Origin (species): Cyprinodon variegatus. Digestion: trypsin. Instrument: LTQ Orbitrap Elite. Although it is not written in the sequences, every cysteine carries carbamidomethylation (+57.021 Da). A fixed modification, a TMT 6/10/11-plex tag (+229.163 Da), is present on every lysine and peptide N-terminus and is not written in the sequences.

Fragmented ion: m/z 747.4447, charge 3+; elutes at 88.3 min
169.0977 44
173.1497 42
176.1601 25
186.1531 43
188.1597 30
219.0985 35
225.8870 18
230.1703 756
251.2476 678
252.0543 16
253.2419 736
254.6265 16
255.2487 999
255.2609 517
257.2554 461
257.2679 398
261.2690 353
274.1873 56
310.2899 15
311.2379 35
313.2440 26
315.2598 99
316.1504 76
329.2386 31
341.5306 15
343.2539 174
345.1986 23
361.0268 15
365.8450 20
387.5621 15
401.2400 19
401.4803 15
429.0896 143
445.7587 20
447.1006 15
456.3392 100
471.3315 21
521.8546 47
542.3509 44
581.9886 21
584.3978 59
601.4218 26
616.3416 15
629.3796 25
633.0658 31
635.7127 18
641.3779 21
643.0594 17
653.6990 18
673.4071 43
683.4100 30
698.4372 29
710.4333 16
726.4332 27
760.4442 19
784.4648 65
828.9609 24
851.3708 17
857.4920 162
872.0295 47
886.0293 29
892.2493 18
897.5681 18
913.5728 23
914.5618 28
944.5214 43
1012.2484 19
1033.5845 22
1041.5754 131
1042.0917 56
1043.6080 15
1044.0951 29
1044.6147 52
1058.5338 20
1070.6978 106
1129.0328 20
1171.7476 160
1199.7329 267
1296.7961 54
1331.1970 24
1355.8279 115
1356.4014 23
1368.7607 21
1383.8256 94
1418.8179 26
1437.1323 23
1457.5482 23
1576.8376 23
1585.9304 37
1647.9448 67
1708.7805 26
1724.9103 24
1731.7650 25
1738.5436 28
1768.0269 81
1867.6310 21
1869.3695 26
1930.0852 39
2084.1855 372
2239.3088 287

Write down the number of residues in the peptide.
Residues: 14.

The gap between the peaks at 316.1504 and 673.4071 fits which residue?
Measured gap 357.2567 versus residue mass 357.2579: a match to lysine (K) with a TMT 6/10/11-plex tag.

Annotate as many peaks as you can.
219.0985 [y2 +AE] | 316.1504 [y3 +P] | 673.4071 [y4 +K] | 760.4442 [y5 +S] | 857.4920 [y6 +P] | 944.5214 [y7 +S] | 1041.5754 [y8 +P] | 828.9609 [y11(2+) +KEE] | 343.2539 [b1 +L] | 456.3392 [b2 +L] | 584.3978 [b3 +Q] | 471.3315 [b4(2+) +K] | 1070.6978 [b5 +E] | 1199.7329 [b6 +E] | 1296.7961 [b7 +P] | 1383.8256 [b8 +S] | 784.4648 [b10(2+) +PS] | 683.4100 [b8-18(2+)] | 315.2598 [a1] | 1171.7476 [a6] | 1355.8279 [a8] | 230.1703 [intact tag]

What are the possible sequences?
LLQKEEPSPSKPAE
Match confidence: very strong, 99%
Competing matches: none in contention

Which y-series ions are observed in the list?
y2, y3, y4, y5, y6, y7, y8 and y11.

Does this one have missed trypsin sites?
1 altogether: after K4.